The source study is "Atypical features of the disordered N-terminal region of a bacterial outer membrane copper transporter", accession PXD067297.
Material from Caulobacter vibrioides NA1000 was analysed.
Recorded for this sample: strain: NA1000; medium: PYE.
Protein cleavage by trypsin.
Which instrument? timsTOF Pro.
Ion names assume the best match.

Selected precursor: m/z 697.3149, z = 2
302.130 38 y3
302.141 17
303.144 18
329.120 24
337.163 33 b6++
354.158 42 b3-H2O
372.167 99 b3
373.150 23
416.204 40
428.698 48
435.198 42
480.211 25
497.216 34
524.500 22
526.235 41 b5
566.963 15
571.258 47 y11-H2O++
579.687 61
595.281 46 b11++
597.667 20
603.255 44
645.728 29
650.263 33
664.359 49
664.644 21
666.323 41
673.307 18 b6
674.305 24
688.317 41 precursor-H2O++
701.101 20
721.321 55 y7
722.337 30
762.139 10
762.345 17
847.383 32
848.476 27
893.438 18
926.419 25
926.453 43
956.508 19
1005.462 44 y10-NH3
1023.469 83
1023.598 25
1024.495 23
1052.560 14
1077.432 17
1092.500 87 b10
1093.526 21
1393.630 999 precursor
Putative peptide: AYHPGFPQGHPGE
How sure: 0.40